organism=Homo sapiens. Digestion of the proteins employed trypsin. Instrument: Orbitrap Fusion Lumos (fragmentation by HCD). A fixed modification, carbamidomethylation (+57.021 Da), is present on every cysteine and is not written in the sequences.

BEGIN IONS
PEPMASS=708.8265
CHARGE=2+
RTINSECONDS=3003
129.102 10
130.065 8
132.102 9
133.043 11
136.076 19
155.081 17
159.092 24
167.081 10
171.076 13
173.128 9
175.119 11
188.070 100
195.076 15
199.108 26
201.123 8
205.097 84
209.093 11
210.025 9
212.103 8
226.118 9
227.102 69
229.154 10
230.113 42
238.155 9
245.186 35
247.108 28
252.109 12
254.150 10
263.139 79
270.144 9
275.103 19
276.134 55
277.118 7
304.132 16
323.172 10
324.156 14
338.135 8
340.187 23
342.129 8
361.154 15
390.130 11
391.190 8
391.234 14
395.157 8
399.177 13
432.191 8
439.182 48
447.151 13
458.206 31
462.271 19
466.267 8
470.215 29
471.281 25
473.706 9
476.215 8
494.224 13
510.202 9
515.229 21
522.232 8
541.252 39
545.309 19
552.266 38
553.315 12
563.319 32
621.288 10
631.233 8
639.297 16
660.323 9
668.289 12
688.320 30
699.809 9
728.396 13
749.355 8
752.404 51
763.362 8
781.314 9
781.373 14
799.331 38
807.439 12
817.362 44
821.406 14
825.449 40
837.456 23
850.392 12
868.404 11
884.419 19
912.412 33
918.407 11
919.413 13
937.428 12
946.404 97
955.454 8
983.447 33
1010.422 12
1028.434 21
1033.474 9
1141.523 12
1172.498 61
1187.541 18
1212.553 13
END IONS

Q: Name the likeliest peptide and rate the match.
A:
* TQPPEDISCIAW 99%

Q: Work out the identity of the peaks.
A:
| m/z | ion |
|---|---|
| 133.043 | immonium C(cam) |
| 159.092 | immonium W |
| 205.097 | y1 |
| 212.103 | b2-H2O |
| 230.113 | b2 |
| 276.134 | y2 |
| 668.289 | b6 |
| 763.362 | b7-H2O |
| 781.373 | b7 |
| 850.392 | b8-H2O |
| 868.404 | b8 |
| 1010.422 | b9-H2O |
| 1028.434 | b9 |
| 1141.523 | b10 |
| 1187.541 | y10 |
| 1212.553 | b11 |

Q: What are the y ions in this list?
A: y1, y2 and y10.

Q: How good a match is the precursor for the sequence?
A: Error -0.5 ppm vs. calculated m/z 708.8268.

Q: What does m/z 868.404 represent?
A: That peak, m/z 868.404, is b8: the first 8 residues (TQPPEDIS), charge 1+.